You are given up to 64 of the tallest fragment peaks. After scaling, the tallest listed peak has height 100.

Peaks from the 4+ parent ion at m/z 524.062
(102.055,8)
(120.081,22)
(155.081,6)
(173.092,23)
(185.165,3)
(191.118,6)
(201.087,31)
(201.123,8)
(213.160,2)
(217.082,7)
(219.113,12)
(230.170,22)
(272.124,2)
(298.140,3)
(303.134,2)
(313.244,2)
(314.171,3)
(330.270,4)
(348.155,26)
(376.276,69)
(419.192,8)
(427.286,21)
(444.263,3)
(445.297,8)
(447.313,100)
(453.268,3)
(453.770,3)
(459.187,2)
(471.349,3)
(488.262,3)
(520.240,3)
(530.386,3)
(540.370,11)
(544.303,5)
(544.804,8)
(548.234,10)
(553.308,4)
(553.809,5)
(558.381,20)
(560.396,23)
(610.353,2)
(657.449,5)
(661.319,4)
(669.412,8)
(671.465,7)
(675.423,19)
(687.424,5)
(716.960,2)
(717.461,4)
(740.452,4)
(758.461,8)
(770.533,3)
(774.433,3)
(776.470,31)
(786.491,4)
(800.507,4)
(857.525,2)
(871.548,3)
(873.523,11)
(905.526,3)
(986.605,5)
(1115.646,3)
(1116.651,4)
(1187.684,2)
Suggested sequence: AEFAEISK[TMT6plex]LVTDLAK[TMT6plex]
ID confidence: 99%
Modified residues: a TMT 6/10/11-plex tag on K8 and a TMT 6/10/11-plex tag on K15
Share of listed intensity explained: 84%
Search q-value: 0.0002
Species: Felis catus
Fragment annotation:
102.055	E immonium
120.081	F immonium
173.092	a2
185.165	int LV-CO
191.118	int FA-CO
201.087	b2
201.123	int IS
213.160	int LV
217.082	int TD
219.113	int FA
230.170	whole tag
314.171	int AEI
348.155	b3
376.276	y1
419.192	b4
427.286	int SK[TMT6plex]-H2O
445.297	int SK[TMT6plex]
447.313	y2
471.349	int K[TMT6plex]L
520.240	a5
540.370	int ISK[TMT6plex]-H2O
544.303	b8-H2O++
548.234	b5
553.308	b8++
553.809	b8++ isotope
558.381	int ISK[TMT6plex]
560.396	y3
657.449	int SK[TMT6plex]LV
661.319	b6
671.465	int ISK[TMT6plex]L
675.423	y4
687.424	int EISK[TMT6plex]
716.960	y9++
758.461	y5-H2O
776.470	y5
857.525	y6-H2O

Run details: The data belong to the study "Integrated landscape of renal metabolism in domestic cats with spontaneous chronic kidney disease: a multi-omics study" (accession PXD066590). Species of origin: Felis catus. Sample conditions: material: kidney medulla. Enzyme used for proteolysis: trypsin. Instrument | Orbitrap Fusion Lumos.